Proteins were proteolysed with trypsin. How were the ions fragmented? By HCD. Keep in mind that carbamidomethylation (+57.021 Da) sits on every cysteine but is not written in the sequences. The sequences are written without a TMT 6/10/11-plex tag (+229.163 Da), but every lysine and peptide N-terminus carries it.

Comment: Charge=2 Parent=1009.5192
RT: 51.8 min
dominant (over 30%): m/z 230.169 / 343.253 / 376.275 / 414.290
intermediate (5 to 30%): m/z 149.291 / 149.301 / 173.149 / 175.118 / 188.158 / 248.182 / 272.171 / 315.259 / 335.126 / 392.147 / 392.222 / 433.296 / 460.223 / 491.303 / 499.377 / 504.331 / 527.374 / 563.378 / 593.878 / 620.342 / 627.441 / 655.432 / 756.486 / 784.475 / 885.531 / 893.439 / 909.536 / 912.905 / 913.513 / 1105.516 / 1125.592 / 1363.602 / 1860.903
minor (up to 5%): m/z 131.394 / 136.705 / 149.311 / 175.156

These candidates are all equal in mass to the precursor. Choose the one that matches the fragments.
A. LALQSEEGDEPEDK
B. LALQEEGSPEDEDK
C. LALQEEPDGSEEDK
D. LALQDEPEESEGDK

Candidate C.

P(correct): 99%
Matched peaks:
whole tag: 230.169
a1: 315.259
b1: 343.253
y1: 376.275
b2: 414.290
y2: 491.303
a3: 499.377
b3: 527.374
y3: 620.342
a4: 627.441
b4: 655.432
b5: 784.475
y6: 893.439
b6: 913.513
y8: 1105.516
b8: 1125.592
y10: 1363.602